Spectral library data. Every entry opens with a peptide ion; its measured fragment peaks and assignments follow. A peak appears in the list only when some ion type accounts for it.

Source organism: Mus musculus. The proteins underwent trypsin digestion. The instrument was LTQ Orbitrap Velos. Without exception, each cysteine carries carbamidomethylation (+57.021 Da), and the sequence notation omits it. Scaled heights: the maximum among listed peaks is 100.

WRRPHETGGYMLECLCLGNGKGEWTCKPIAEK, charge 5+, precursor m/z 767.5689
<peaks>
102.055[10] (imm. E)
129.102[15] (y1-H2O)
133.043[48] (imm. C(cam))
147.113[11] (y1)
159.092[5] (imm. W)
246.128[15] (int CL-CO)
274.122[9] (int CL)
290.083[5] (int EC)
347.192[13] (y3)
411.224[6] (int PIAE)
538.595[6] (b13^3)
539.270[7] (b9^2)
557.330[32] (y5)
620.803[40] (b10^2)
649.987[8] (y17^3)
685.427[7] (y6)
686.322[86] (b11^2)
742.865[62] (b12^2)
752.389[6] (y13^2)
807.386[100] (b13^2)
828.911[9] (y15-H2O^2)
837.917[52] (y15^2)
845.461[8] (y7)
887.401[35] (b14^2)
894.461[36] (y16^2)
943.940[30] (b15^2)
965.966[8] (y17-NH3^2)
974.476[53] (y17^2)
1023.960[10] (b16^2)
1031.013[14] (y18^2)
1111.031[7] (y19^2)
1132.581[7] (y9)
1175.551[7] (y20^2)
1318.646[12] (y11)
</peaks>
Assignment confidence: 0.99

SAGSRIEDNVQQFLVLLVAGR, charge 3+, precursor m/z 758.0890
<peaks>
101.071[10] (imm. Q)
120.081[20] (imm. F)
131.082[8] (a2)
159.076[7] (b2)
175.119[11] (y1)
185.165[7] (int LV-CO)
213.160[10] (int LV)
228.135[7] (int VQ)
232.141[13] (y2)
257.124[19] (int QQ)
261.160[7] (int FL)
286.151[9] (y3-NH3)
303.178[29] (y3)
389.220[7] (int QFL)
402.246[53] (y4)
465.718[16] (b9^2)
515.252[18] (b10^2)
515.330[61] (y5)
570.769[8] (b11-NH3^2)
579.280[16] (b11^2)
628.414[95] (y6)
634.797[15] (b12-NH3^2)
643.310[45] (b12^2)
701.360[10] (b7)
708.334[11] (b13-NH3^2)
716.844[36] (b13^2)
727.483[100] (y7)
773.390[7] (b14^2)
816.383[29] (b8)
840.566[72] (y8)
930.428[79] (b9)
987.636[60] (y9)
1001.500[30] (a10)
1029.497[62] (b10)
1098.669[9] (y10-NH3)
1115.694[56] (y10)
1129.559[8] (a11)
1157.555[49] (b11)
1243.752[18] (y11)
1285.610[20] (b12)
</peaks>
Assignment confidence: 0.99